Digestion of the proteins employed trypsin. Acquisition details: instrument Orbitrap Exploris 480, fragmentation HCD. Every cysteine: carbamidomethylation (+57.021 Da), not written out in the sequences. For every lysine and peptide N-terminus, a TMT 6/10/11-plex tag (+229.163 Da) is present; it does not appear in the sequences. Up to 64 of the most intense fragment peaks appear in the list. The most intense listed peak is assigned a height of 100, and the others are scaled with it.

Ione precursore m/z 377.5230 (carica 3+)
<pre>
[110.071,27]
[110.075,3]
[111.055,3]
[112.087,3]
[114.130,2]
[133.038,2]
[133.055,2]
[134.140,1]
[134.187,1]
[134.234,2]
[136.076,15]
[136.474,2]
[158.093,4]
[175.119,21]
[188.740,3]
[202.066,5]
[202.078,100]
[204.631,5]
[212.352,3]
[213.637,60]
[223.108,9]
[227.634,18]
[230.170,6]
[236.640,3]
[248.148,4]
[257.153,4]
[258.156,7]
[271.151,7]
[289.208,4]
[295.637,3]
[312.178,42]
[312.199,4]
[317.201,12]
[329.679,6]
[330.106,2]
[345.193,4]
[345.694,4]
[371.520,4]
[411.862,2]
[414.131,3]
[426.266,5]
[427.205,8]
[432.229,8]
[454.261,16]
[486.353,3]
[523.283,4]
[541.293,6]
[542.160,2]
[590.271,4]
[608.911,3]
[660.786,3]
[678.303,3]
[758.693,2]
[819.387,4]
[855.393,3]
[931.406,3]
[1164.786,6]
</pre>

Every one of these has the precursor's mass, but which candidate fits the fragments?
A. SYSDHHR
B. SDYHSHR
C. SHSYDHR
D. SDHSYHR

The peptide is SHSYDHR (C).

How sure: confident
What each peak is: imm H = 110.07, imm R-17 = 112.09, imm Y = 136.08, y1-17 = 158.09, y1 = 175.12, b2^2+ = 227.63, tag ion = 230.17, b3^2+ = 271.15, a1 = 289.21, y4^2+ = 295.64, y2 = 312.18, b1 = 317.20, precursor-18^3+ = 371.52, a2 = 426.27, y3 = 427.21, b2 = 454.26, b3-18 = 523.28, b3 = 541.29, y4 = 590.27, b5 = 819.39